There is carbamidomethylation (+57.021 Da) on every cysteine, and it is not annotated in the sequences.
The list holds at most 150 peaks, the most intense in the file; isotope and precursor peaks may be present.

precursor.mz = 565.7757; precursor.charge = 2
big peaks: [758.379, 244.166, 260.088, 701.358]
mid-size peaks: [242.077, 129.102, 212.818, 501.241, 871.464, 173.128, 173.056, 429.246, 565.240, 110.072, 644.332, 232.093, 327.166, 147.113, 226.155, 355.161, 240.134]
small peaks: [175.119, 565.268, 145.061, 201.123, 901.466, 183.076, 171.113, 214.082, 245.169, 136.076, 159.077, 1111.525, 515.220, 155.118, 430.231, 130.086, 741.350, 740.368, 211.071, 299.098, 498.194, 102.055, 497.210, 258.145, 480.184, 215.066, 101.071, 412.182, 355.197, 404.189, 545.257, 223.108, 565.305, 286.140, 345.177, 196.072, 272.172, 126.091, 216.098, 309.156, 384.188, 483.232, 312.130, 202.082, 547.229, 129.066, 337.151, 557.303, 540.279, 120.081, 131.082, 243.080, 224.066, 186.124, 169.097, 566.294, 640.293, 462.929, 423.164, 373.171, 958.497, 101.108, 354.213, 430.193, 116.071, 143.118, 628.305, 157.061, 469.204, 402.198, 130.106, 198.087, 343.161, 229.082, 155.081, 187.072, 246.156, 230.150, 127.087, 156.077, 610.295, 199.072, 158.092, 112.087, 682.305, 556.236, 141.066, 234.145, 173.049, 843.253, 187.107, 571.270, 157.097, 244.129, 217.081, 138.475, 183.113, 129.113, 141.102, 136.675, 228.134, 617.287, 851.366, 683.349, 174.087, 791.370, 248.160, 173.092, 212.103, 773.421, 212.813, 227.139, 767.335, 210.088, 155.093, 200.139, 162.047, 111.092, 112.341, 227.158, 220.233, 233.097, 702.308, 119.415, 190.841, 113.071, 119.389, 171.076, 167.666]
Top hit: DGSLGGSQGQPK
Estimated probability: 99%
Modified residues: none | Elemental formula: C45H75N15O19 | Precursor mass error: +0.4 ppm | Backbone bonds with an ion: 9 of 11 | From protein: Uncharacterized protein LOC107829141 (LOC107829141, A0AC58T1Q5) | Measured neutral mass: 1129.537 Da
What each peak is: immonium Q 101.071; immonium K 101.108; y1-H2O 129.102; y1-NH3 130.086; y1-H2O+i 130.106; internal LG-CO 143.118; a2 145.061; y1 147.113; internal LG 171.113; b2 173.056; internal SL-CO 173.128; internal SL-H2O 183.113; internal SQ-H2O 198.087; internal SL 201.123; internal GGS 202.082; internal SQ 216.098; y2-H2O 226.155; y2-NH3 227.139; y2-H2O+i 227.158; internal LGG 228.134; a3 232.093; a3+i 233.097; internal GSL-H2O 240.134; b3-H2O 242.077; b3-H2O+i 243.080; y2 244.166; y2+i 245.169; internal GSL 258.145; b3 260.088; a4 345.177; y3-H2O 354.213; b4-H2O 355.161; y3-NH3 355.197; b4 373.171; a5 402.198; b5-H2O 412.182; y4 429.246; b5 430.193; b6-H2O 469.204; y5-NH3 540.279; b7-H2O 556.236; y5 557.303; y6 644.332; y7-H2O 683.349; y7 701.358; b8 702.308; y8-H2O 740.368; y8-NH3 741.350; y8 758.379; y9 871.464; y10 958.497

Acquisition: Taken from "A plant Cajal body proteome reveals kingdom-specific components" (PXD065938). Sampled organism(s): Nicotiana benthamiana. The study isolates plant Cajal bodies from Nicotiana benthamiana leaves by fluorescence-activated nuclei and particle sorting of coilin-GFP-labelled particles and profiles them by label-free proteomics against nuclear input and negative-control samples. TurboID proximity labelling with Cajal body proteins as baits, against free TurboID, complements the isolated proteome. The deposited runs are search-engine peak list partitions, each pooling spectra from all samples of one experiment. Sample conditions: material: leaf; extract: streptavidin-enriched biotinylated proteins; treatment: biotin labelling; method: Q Exactive HF, top7; pooled peak list. Digestion enzyme: trypsin. The peak lists were processed by MaxQuant, which moves fragments of known charge to their 1+ m/z.